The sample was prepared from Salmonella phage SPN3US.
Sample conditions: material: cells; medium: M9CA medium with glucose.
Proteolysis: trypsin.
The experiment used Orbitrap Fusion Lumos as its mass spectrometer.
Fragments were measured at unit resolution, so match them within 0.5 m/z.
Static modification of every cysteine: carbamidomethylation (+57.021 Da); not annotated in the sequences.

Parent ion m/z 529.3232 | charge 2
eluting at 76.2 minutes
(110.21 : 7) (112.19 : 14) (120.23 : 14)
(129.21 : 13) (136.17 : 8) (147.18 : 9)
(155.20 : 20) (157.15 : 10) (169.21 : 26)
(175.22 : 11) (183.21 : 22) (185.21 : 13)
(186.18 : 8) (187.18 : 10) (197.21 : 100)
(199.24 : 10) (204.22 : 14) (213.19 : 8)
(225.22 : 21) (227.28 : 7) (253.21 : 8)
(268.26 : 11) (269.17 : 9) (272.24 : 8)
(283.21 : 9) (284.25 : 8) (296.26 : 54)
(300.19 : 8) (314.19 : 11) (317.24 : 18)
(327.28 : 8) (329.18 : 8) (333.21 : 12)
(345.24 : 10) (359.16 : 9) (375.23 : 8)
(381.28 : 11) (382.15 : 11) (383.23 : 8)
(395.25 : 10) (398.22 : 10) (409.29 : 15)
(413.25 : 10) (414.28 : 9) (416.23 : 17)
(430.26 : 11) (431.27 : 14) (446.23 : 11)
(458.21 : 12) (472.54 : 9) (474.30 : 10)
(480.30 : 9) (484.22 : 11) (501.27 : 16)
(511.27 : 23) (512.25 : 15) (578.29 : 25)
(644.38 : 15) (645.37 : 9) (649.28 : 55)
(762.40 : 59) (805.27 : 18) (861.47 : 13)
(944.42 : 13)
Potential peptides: no reliable match
Neutral mass: 1056.632 Da